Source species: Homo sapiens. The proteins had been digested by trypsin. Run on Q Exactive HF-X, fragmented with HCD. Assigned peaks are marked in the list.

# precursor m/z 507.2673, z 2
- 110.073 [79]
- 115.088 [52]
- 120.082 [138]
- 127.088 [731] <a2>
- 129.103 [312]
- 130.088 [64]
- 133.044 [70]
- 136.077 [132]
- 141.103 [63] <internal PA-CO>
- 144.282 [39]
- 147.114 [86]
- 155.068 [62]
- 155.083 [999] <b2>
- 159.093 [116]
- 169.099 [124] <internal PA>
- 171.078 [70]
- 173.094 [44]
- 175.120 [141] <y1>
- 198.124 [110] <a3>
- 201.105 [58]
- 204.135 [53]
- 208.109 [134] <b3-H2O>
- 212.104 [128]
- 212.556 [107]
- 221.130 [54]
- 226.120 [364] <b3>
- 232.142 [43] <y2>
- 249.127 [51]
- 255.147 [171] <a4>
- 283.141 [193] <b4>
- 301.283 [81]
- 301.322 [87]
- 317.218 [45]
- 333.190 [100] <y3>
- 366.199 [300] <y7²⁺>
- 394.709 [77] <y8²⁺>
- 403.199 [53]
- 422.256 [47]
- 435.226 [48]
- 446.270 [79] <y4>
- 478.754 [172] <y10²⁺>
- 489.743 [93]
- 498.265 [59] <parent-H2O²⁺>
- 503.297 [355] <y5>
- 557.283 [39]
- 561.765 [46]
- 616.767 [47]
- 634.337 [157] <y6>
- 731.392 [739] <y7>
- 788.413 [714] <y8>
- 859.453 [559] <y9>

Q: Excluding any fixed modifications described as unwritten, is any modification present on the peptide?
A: None to report.

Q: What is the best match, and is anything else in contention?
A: GPAGPMGLTGR (prob. 99%)